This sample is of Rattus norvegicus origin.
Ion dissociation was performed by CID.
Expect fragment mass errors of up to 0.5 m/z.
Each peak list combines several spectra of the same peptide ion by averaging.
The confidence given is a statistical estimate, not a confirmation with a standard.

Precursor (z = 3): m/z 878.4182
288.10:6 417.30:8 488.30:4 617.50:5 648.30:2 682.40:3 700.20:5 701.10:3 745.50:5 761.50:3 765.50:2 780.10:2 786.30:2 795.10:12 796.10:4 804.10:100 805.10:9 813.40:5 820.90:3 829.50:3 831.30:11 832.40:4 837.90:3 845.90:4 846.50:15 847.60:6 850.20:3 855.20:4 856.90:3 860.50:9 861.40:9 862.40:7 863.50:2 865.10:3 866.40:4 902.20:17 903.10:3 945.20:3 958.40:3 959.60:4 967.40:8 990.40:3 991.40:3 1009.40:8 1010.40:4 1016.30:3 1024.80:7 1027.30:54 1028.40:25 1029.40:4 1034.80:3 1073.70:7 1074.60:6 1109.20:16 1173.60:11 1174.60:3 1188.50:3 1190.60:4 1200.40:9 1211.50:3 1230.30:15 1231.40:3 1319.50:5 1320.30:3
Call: ESGPTLDMPVPSSFNDITQEAELR, very strong, 99%
Elemental formula: C112H177N29O42S; Theoretical neutral mass: 2632.2327 Da; Share of listed intensity explained: 70%; Protein: Beta-glucuronidase (Gusb, P06760); Organism: Rattus norvegicus
Peak identities: 288.10 y2 +LR | 417.30 y3 +E | 488.30 y4 +A | 745.50 y6 +QE | 846.50 y7 +T | 959.60 y8 +I | 1188.50 y10 +ND | 804.10 y14^2 | 902.20 y16^2 +PV | 967.40 y17^2 +M | 700.20 b7 | 831.30 b8 +M | 1027.30 b10 +PV | 1211.50 b12 +PS | 837.90 b16^2 | 1109.20 b21^2 | 1173.60 b22^2 +E | 1230.30 b23^2 +L | 795.10 y14-18^2 | 1009.40 b10-18 or b19^2 | 1200.40 y22-18^2 or y22-17^2 | 701.10 b7 13C | 832.40 b8 13C | 847.60 y7 13C | 1028.40 b10 13C